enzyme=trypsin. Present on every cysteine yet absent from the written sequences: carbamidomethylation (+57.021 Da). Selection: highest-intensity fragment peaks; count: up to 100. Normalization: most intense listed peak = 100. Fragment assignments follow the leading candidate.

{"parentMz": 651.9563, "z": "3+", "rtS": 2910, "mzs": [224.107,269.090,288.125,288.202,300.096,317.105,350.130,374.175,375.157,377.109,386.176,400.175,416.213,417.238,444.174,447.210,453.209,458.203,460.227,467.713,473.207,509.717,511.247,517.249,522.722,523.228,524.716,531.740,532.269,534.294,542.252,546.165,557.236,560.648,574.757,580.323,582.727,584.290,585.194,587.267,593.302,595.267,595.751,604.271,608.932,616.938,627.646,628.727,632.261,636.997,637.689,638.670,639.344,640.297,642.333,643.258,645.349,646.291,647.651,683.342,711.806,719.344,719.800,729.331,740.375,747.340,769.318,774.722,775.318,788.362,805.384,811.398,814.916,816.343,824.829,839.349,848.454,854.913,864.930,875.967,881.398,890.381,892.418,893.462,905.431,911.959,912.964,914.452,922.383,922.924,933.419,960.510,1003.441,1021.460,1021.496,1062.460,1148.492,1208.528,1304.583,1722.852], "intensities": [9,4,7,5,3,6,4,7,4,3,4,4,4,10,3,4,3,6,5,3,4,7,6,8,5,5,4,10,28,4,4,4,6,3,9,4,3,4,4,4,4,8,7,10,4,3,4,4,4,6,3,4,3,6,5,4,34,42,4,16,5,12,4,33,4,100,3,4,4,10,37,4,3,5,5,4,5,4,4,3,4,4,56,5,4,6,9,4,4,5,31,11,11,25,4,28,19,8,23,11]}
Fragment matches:
| m/z | ion |
|---|---|
| 288.202 | y2 |
| 374.175 | b7^2 |
| 377.109 | int(ESC) |
| 417.238 | y3 |
| 458.203 | b8-H2O^2 |
| 460.227 | b4 |
| 517.249 | b5 |
| 522.722 | b9-H2O^2 |
| 523.228 | b9-NH3^2 |
| 531.740 | b9^2 |
| 532.269 | y4 |
| 595.267 | y9-H2O^2 |
| 595.751 | y9-NH3^2 |
| 604.271 | y9^2 |
| 645.349 | y5 |
| 646.291 | b6 |
| 711.806 | b12^2 |
| 719.344 | a7 |
| 729.331 | b7-H2O |
| 747.340 | b7 |
| 769.318 | b13^2 |
| 788.362 | y6-NH3 |
| 805.384 | y6 |
| 824.829 | b14-H2O^2 |
| 890.381 | b15^2 |
| 892.418 | y7 |
| 933.419 | b8 |
| 1003.441 | y8-H2O |
| 1021.460 | y8 |
| 1062.460 | b9 |
Putative peptide: RMTAGETWESCLDEIR (almost certain)
Elemental formula: C80H128N24O29S2
Monoisotopic mass: 1952.8720 Da
Precursor error: -12.8 ppm
Explained intensity: 60%
Cleavages seen: 12 of 15
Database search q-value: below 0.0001
Observed mass: 1952.847 Da
Order taken from the database: R1-A4